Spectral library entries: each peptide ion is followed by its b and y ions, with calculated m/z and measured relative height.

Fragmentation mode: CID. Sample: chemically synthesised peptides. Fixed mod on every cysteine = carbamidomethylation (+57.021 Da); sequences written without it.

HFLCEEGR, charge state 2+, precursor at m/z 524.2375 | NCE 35
- productMz:175.1190 I:1 annotation:y(1)
- productMz:232.1404 I:11 annotation:y(2)
- productMz:285.1346 I:45 annotation:b(2)
- productMz:325.6318 I:1 annotation:y(5)++
- productMz:344.1496 I:1 annotation:b(5)++
- productMz:361.1830 I:7 annotation:y(3)
- productMz:382.1738 I:1 annotation:y(6)++
- productMz:398.2187 I:4 annotation:b(3)
- productMz:408.6709 I:1 annotation:b(6)++
- productMz:455.7080 I:3 annotation:y(7)++
- productMz:490.2256 I:5 annotation:y(4)
- productMz:558.2493 I:2 annotation:b(4)
- productMz:650.2562 I:25 annotation:y(5)
- productMz:687.2919 I:6 annotation:b(5)
- productMz:763.3403 I:100 annotation:y(6)
- productMz:816.3345 I:15 annotation:b(6)
- productMz:873.3560 I:1 annotation:b(7)
- productMz:910.4088 I:43 annotation:y(7)

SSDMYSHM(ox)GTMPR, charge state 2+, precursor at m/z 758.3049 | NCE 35
- productMz:272.1717 I:38 annotation:y(2)
- productMz:290.0983 I:21 annotation:b(3)
- productMz:403.2122 I:20 annotation:y(3)
- productMz:421.1388 I:10 annotation:b(4)
- productMz:423.1915 I:20 annotation:y(7)++
- productMz:478.1678 I:2 annotation:b(8)++
- productMz:504.2599 I:11 annotation:y(4)
- productMz:548.2391 I:29 annotation:y(9)++
- productMz:557.2025 I:15 annotation:b(10)++
- productMz:561.2814 I:49 annotation:y(5)
- productMz:584.2021 I:30 annotation:b(5)
- productMz:613.7594 I:51 annotation:y(10)++
- productMz:671.2341 I:54 annotation:b(6)
- productMz:671.2490 I:54 annotation:b(12)++
- productMz:671.2729 I:54 annotation:y(11)++
- productMz:708.3168 I:78 annotation:y(6)
- productMz:808.2930 I:19 annotation:b(7)
- productMz:845.3757 I:32 annotation:y(7)
- productMz:932.4077 I:100 annotation:y(8)
- productMz:955.3284 I:27 annotation:b(8)
- productMz:1012.3499 I:1 annotation:b(9)
- productMz:1095.4711 I:35 annotation:y(9)
- productMz:1113.3976 I:12 annotation:b(10)
- productMz:1226.5115 I:6 annotation:y(10)
- productMz:1244.4381 I:19 annotation:b(11)
- productMz:1341.4908 I:8 annotation:b(12)
- productMz:1341.5385 I:8 annotation:y(11)

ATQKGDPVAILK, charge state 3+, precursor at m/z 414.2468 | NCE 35
- productMz:130.6021 I:1 annotation:y(2)++
- productMz:147.1128 I:1 annotation:y(1)
- productMz:173.0921 I:14 annotation:b(2)
- productMz:187.1441 I:1 annotation:y(3)++
- productMz:215.1264 I:1 annotation:b(4)++
- productMz:222.6627 I:2 annotation:y(4)++
- productMz:243.6372 I:1 annotation:b(5)++
- productMz:260.1969 I:4 annotation:y(2)
- productMz:272.1969 I:1 annotation:y(5)++
- productMz:320.7232 I:73 annotation:y(6)++
- productMz:349.6770 I:21 annotation:b(7)++
- productMz:373.2809 I:11 annotation:y(3)
- productMz:378.2367 I:1 annotation:y(7)++
- productMz:399.2112 I:16 annotation:b(8)++
- productMz:429.2456 I:6 annotation:b(4)
- productMz:434.7298 I:9 annotation:b(9)++
- productMz:444.3181 I:73 annotation:y(4)
- productMz:470.7949 I:7 annotation:y(9)++
- productMz:486.2671 I:1 annotation:b(5)
- productMz:491.2718 I:2 annotation:b(10)++
- productMz:534.8242 I:100 annotation:y(10)++
- productMz:543.3865 I:7 annotation:y(5)
- productMz:547.8138 I:1 annotation:b(11)++
- productMz:585.3481 I:25 annotation:y(11)++
- productMz:601.2940 I:21 annotation:b(6)
- productMz:640.4392 I:42 annotation:y(6)
- productMz:698.3468 I:13 annotation:b(7)
- productMz:755.4662 I:1 annotation:y(7)
- productMz:797.4152 I:2 annotation:b(8)
- productMz:812.4876 I:1 annotation:y(8)
- productMz:868.4523 I:1 annotation:b(9)
- productMz:940.5826 I:1 annotation:y(9)
- productMz:981.5364 I:1 annotation:b(10)

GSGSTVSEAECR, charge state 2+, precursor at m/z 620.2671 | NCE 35
- productMz:175.1190 I:1 annotation:y(1)
- productMz:202.0822 I:1 annotation:b(3)
- productMz:289.1143 I:2 annotation:b(4)
- productMz:335.1496 I:12 annotation:y(2)
- productMz:376.1556 I:1 annotation:y(6)++
- productMz:390.1619 I:3 annotation:b(5)
- productMz:425.6898 I:1 annotation:y(7)++
- productMz:464.1922 I:15 annotation:y(3)
- productMz:476.2137 I:1 annotation:y(8)++
- productMz:489.2303 I:11 annotation:b(6)
- productMz:519.7297 I:1 annotation:y(9)++
- productMz:535.2293 I:22 annotation:y(4)
- productMz:548.2404 I:5 annotation:y(10)++
- productMz:576.2624 I:3 annotation:b(7)
- productMz:591.7564 I:1 annotation:y(11)++
- productMz:664.2719 I:19 annotation:y(5)
- productMz:705.3050 I:4 annotation:b(8)
- productMz:751.3040 I:100 annotation:y(6)
- productMz:776.3421 I:4 annotation:b(9)
- productMz:850.3723 I:25 annotation:y(7)
- productMz:905.3847 I:4 annotation:b(10)
- productMz:951.4200 I:13 annotation:y(8)
- productMz:1038.4520 I:1 annotation:y(9)
- productMz:1065.4153 I:1 annotation:b(11)
- productMz:1095.4735 I:1 annotation:y(10)

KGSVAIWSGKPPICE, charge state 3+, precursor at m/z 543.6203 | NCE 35
- productMz:186.1237 I:1 annotation:b(2)
- productMz:222.1343 I:1 annotation:b(5)++
- productMz:273.1557 I:2 annotation:b(3)
- productMz:278.6763 I:1 annotation:b(6)++
- productMz:308.0911 I:12 annotation:y(2)
- productMz:371.7159 I:8 annotation:b(7)++
- productMz:372.1915 I:8 annotation:y(6)++
- productMz:372.2242 I:8 annotation:b(4)
- productMz:400.7022 I:1 annotation:y(7)++
- productMz:415.2320 I:11 annotation:b(8)++
- productMz:421.1751 I:1 annotation:y(3)
- productMz:443.2613 I:3 annotation:b(5)
- productMz:444.2182 I:10 annotation:y(8)++
- productMz:507.7902 I:23 annotation:b(10)++
- productMz:518.2279 I:1 annotation:y(4)
- productMz:537.2579 I:2 annotation:y(9)++
- productMz:556.3166 I:16 annotation:b(11)++
- productMz:556.3453 I:16 annotation:b(6)
- productMz:593.7999 I:1 annotation:y(10)++
- productMz:604.8430 I:1 annotation:b(12)++
- productMz:615.2807 I:27 annotation:y(5)
- productMz:629.3184 I:1 annotation:y(11)++
- productMz:661.3850 I:29 annotation:b(13)++
- productMz:678.8527 I:1 annotation:y(12)++
- productMz:722.3687 I:1 annotation:y(13)++
- productMz:741.4003 I:100 annotation:b(14)++
- productMz:742.4246 I:25 annotation:b(7)
- productMz:743.3756 I:8 annotation:y(6)
- productMz:750.8794 I:1 annotation:y(14)++
- productMz:800.3971 I:14 annotation:y(7)
- productMz:829.4567 I:2 annotation:b(8)
- productMz:886.4781 I:3 annotation:b(9)
- productMz:887.4291 I:8 annotation:y(8)
- productMz:1014.5731 I:1 annotation:b(10)
- productMz:1073.5084 I:1 annotation:y(9)
- productMz:1111.6259 I:1 annotation:b(11)

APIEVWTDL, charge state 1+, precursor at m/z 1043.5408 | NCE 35
- productMz:348.1765 I:2 annotation:y(3)
- productMz:411.2238 I:19 annotation:b(4)
- productMz:510.2922 I:63 annotation:b(5)
- productMz:534.2559 I:9 annotation:y(4)
- productMz:633.3243 I:6 annotation:y(5)
- productMz:696.3715 I:78 annotation:b(6)
- productMz:762.3668 I:5 annotation:y(6)
- productMz:797.4192 I:39 annotation:b(7)
- productMz:875.4509 I:1 annotation:y(7)
- productMz:912.4462 I:100 annotation:b(8)
- productMz:972.5037 I:2 annotation:y(8)

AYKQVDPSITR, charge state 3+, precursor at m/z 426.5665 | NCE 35
- productMz:175.1190 I:7 annotation:y(1)
- productMz:182.1050 I:1 annotation:b(3)++
- productMz:195.1290 I:1 annotation:y(3)++
- productMz:235.1077 I:17 annotation:b(2)
- productMz:238.6450 I:1 annotation:y(4)++
- productMz:246.1343 I:2 annotation:b(4)++
- productMz:276.1666 I:8 annotation:y(2)
- productMz:287.1714 I:100 annotation:y(5)++
- productMz:295.6685 I:5 annotation:b(5)++
- productMz:344.6848 I:14 annotation:y(6)++
- productMz:353.1819 I:99 annotation:b(6)++
- productMz:363.2027 I:3 annotation:b(3)
- productMz:389.2507 I:20 annotation:y(3)
- productMz:394.2191 I:6 annotation:y(7)++
- productMz:401.7083 I:8 annotation:b(7)++
- productMz:445.2243 I:10 annotation:b(8)++
- productMz:458.2484 I:5 annotation:y(8)++
- productMz:476.2827 I:13 annotation:y(4)
- productMz:491.2613 I:4 annotation:b(4)
- productMz:501.7664 I:7 annotation:b(9)++
- productMz:522.2958 I:70 annotation:y(9)++
- productMz:552.2902 I:4 annotation:b(10)++
- productMz:573.3355 I:63 annotation:y(5)
- productMz:590.3297 I:17 annotation:b(5)
- productMz:603.8275 I:8 annotation:y(10)++
- productMz:688.3624 I:5 annotation:y(6)
- productMz:705.3566 I:42 annotation:b(6)
- productMz:787.4308 I:1 annotation:y(7)
- productMz:802.4094 I:1 annotation:b(7)
- productMz:889.4414 I:1 annotation:b(8)
- productMz:915.4894 I:1 annotation:y(8)
- productMz:1002.5255 I:1 annotation:b(9)

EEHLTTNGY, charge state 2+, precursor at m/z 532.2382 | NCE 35
- productMz:182.0812 I:67 annotation:y(1)
- productMz:239.1026 I:93 annotation:y(2)
- productMz:255.1214 I:1 annotation:b(4)++
- productMz:259.0925 I:4 annotation:b(2)
- productMz:353.1456 I:26 annotation:y(3)
- productMz:356.1690 I:1 annotation:b(6)++
- productMz:396.1514 I:17 annotation:b(3)
- productMz:403.1956 I:1 annotation:y(7)++
- productMz:413.1905 I:3 annotation:b(7)++
- productMz:441.7012 I:32 annotation:b(8)++
- productMz:454.1932 I:36 annotation:y(4)
- productMz:467.7169 I:3 annotation:y(8)++
- productMz:509.2354 I:71 annotation:b(4)
- productMz:555.2409 I:25 annotation:y(5)
- productMz:610.2831 I:73 annotation:b(5)
- productMz:668.3250 I:8 annotation:y(6)
- productMz:711.3308 I:35 annotation:b(6)
- productMz:805.3839 I:6 annotation:y(7)
- productMz:825.3737 I:96 annotation:b(7)
- productMz:882.3952 I:100 annotation:b(8)
- productMz:934.4265 I:1 annotation:y(8)

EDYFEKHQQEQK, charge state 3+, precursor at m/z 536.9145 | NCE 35
- productMz:147.1128 I:1 annotation:y(1)
- productMz:245.0768 I:6 annotation:b(2)
- productMz:266.6399 I:2 annotation:y(4)++
- productMz:275.1714 I:19 annotation:y(2)
- productMz:330.6692 I:10 annotation:y(5)++
- productMz:399.1987 I:15 annotation:y(6)++
- productMz:404.2140 I:100 annotation:y(3)
- productMz:408.1401 I:3 annotation:b(3)
- productMz:463.2462 I:57 annotation:y(7)++
- productMz:475.2061 I:4 annotation:b(7)++
- productMz:527.7675 I:90 annotation:y(8)++
- productMz:539.2354 I:1 annotation:b(8)++
- productMz:555.2086 I:1 annotation:b(4)
- productMz:601.3016 I:56 annotation:y(9)++
- productMz:603.2647 I:2 annotation:b(9)++
- productMz:660.3311 I:26 annotation:y(5)
- productMz:667.7860 I:14 annotation:b(10)++
- productMz:682.8333 I:72 annotation:y(10)++
- productMz:684.2512 I:13 annotation:b(5)
- productMz:731.8153 I:38 annotation:b(11)++
- productMz:740.3468 I:13 annotation:y(11)++
- productMz:797.3900 I:5 annotation:y(6)
- productMz:812.3461 I:3 annotation:b(6)
- productMz:925.4850 I:1 annotation:y(7)
- productMz:949.4050 I:1 annotation:b(7)

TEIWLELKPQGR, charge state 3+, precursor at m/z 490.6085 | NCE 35
- productMz:175.1190 I:1 annotation:y(1)
- productMz:229.1295 I:1 annotation:y(4)++
- productMz:231.0975 I:13 annotation:b(2)
- productMz:232.1404 I:1 annotation:y(2)
- productMz:293.1770 I:1 annotation:y(5)++
- productMz:344.1816 I:3 annotation:b(3)
- productMz:349.7190 I:3 annotation:y(6)++
- productMz:360.1990 I:1 annotation:y(3)
- productMz:414.2403 I:6 annotation:y(7)++
- productMz:457.2518 I:6 annotation:y(4)
- productMz:470.7823 I:6 annotation:y(8)++
- productMz:507.2870 I:1 annotation:b(8)++
- productMz:530.2609 I:1 annotation:b(4)
- productMz:563.8220 I:21 annotation:y(9)++
- productMz:585.3467 I:1 annotation:y(5)
- productMz:619.8426 I:1 annotation:b(10)++
- productMz:620.3641 I:100 annotation:y(10)++
- productMz:643.3450 I:1 annotation:b(5)
- productMz:648.3533 I:1 annotation:b(11)++
- productMz:684.8853 I:2 annotation:y(11)++
- productMz:698.4308 I:1 annotation:y(6)
- productMz:772.3876 I:1 annotation:b(6)
- productMz:827.4734 I:1 annotation:y(7)
- productMz:885.4716 I:1 annotation:b(7)
- productMz:940.5574 I:1 annotation:y(8)
- productMz:1013.5666 I:1 annotation:b(8)
- productMz:1126.6367 I:1 annotation:y(9)

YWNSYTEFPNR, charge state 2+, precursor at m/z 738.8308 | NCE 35
- productMz:289.1619 I:2 annotation:y(2)
- productMz:331.6665 I:1 annotation:y(5)++
- productMz:350.1499 I:38 annotation:b(2)
- productMz:382.1903 I:1 annotation:y(6)++
- productMz:386.2146 I:76 annotation:y(3)
- productMz:464.1928 I:12 annotation:b(3)
- productMz:507.2380 I:1 annotation:y(8)++
- productMz:533.2831 I:82 annotation:y(4)
- productMz:551.2249 I:14 annotation:b(4)
- productMz:564.2595 I:3 annotation:y(9)++
- productMz:657.2991 I:9 annotation:y(10)++
- productMz:662.3256 I:30 annotation:y(5)
- productMz:714.2882 I:21 annotation:b(5)
- productMz:763.3734 I:100 annotation:y(6)
- productMz:815.3359 I:7 annotation:b(6)
- productMz:926.4366 I:52 annotation:y(7)
- productMz:944.3785 I:19 annotation:b(7)
- productMz:1013.4687 I:37 annotation:y(8)
- productMz:1091.4469 I:25 annotation:b(8)
- productMz:1127.5116 I:86 annotation:y(9)
- productMz:1188.4996 I:1 annotation:b(9)
- productMz:1302.5426 I:4 annotation:b(10)
- productMz:1313.5909 I:1 annotation:y(10)

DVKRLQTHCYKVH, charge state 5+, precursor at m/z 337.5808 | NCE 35
- productMz:128.0762 I:2 annotation:y(2)++
- productMz:128.4182 I:2 annotation:y(3)+++
- productMz:156.0768 I:39 annotation:y(1)
- productMz:167.1044 I:1 annotation:b(4)+++
- productMz:172.1024 I:4 annotation:b(3)++
- productMz:215.1026 I:7 annotation:b(2)
- productMz:236.1162 I:2 annotation:y(5)+++
- productMz:250.1530 I:5 annotation:b(4)++
- productMz:255.1452 I:23 annotation:y(2)
- productMz:273.6554 I:8 annotation:y(4)++
- productMz:281.1678 I:1 annotation:b(7)+++
- productMz:281.8025 I:15 annotation:y(6)+++
- productMz:326.8542 I:24 annotation:b(8)+++
- productMz:343.1976 I:5 annotation:b(3)
- productMz:353.6707 I:45 annotation:y(5)++
- productMz:358.1713 I:10 annotation:y(8)+++
- productMz:370.7243 I:19 annotation:b(6)++
- productMz:380.1977 I:8 annotation:b(9)+++
- productMz:383.2401 I:31 annotation:y(3)
- productMz:395.8660 I:100 annotation:y(9)+++
- productMz:421.2481 I:46 annotation:b(7)++
- productMz:422.2001 I:56 annotation:y(6)++
- productMz:434.5522 I:4 annotation:b(10)+++
- productMz:447.8997 I:13 annotation:y(10)+++
- productMz:472.7240 I:10 annotation:y(7)++
- productMz:477.2505 I:8 annotation:b(11)+++
- productMz:489.7776 I:6 annotation:b(8)++
- productMz:490.5980 I:25 annotation:y(11)+++
- productMz:499.2987 I:1 annotation:b(4)
- productMz:510.2733 I:1 annotation:b(12)+++
- productMz:523.6208 I:1 annotation:y(12)+++
- productMz:536.7533 I:3 annotation:y(8)++
- productMz:546.3035 I:5 annotation:y(4)
- productMz:569.7929 I:8 annotation:b(9)++
- productMz:593.2953 I:6 annotation:y(9)++
- productMz:612.3828 I:1 annotation:b(5)
- productMz:651.3246 I:2 annotation:b(10)++
- productMz:671.3459 I:1 annotation:y(10)++
- productMz:706.3341 I:2 annotation:y(5)
- productMz:740.4413 I:1 annotation:b(6)
- productMz:764.9063 I:1 annotation:b(12)++

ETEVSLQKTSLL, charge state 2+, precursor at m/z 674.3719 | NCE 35
- productMz:231.0975 I:4 annotation:b(2)
- productMz:245.1860 I:14 annotation:y(2)
- productMz:332.2180 I:4 annotation:y(3)
- productMz:345.2133 I:1 annotation:y(6)++
- productMz:360.1401 I:12 annotation:b(3)
- productMz:433.2657 I:10 annotation:y(4)
- productMz:445.2713 I:1 annotation:y(8)++
- productMz:458.2427 I:6 annotation:b(8)++
- productMz:459.2086 I:14 annotation:b(4)
- productMz:494.8055 I:4 annotation:y(9)++
- productMz:508.7666 I:4 annotation:b(9)++
- productMz:546.2406 I:8 annotation:b(5)
- productMz:552.2826 I:14 annotation:b(10)++
- productMz:559.3268 I:17 annotation:y(10)++
- productMz:561.3607 I:56 annotation:y(5)
- productMz:608.8246 I:100 annotation:b(11)++
- productMz:659.3246 I:15 annotation:b(6)
- productMz:689.4192 I:40 annotation:y(6)
- productMz:787.3832 I:23 annotation:b(7)
- productMz:802.5033 I:31 annotation:y(7)
- productMz:889.5353 I:100 annotation:y(8)
- productMz:915.4782 I:14 annotation:b(8)
- productMz:988.6037 I:19 annotation:y(9)
- productMz:1016.5259 I:17 annotation:b(9)
- productMz:1103.5579 I:37 annotation:b(10)
- productMz:1117.6464 I:10 annotation:y(10)
- productMz:1216.6420 I:7 annotation:b(11)
- productMz:1218.6940 I:1 annotation:y(11)

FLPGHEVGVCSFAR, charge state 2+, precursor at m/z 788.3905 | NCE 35
- productMz:246.1561 I:1 annotation:y(2)
- productMz:261.1598 I:1 annotation:b(2)
- productMz:358.2125 I:1 annotation:b(3)
- productMz:390.7056 I:1 annotation:b(7)++
- productMz:393.2245 I:1 annotation:y(3)
- productMz:415.2340 I:1 annotation:b(4)
- productMz:419.2163 I:1 annotation:b(8)++
- productMz:448.2263 I:1 annotation:y(8)++
- productMz:480.2565 I:1 annotation:y(4)
- productMz:552.2929 I:1 annotation:b(5)
- productMz:581.2771 I:9 annotation:y(10)++
- productMz:592.2819 I:1 annotation:b(11)++
- productMz:640.2872 I:3 annotation:y(5)
- productMz:658.3142 I:100 annotation:y(12)++
- productMz:681.3355 I:2 annotation:b(6)
- productMz:701.3347 I:1 annotation:b(13)++
- productMz:714.8563 I:2 annotation:y(13)++
- productMz:739.3556 I:2 annotation:y(6)
- productMz:780.4039 I:10 annotation:b(7)
- productMz:796.3770 I:7 annotation:y(7)
- productMz:837.4254 I:1 annotation:b(8)
- productMz:895.4454 I:5 annotation:y(8)
- productMz:936.4938 I:1 annotation:b(9)
- productMz:1024.4880 I:4 annotation:y(9)
- productMz:1096.5244 I:1 annotation:b(10)
- productMz:1161.5470 I:1 annotation:y(10)
- productMz:1183.5564 I:1 annotation:b(11)
- productMz:1218.5684 I:1 annotation:y(11)
- productMz:1315.6212 I:4 annotation:y(12)
- productMz:1330.6249 I:1 annotation:b(12)
- productMz:1401.6620 I:1 annotation:b(13)
- productMz:1428.7052 I:1 annotation:y(13)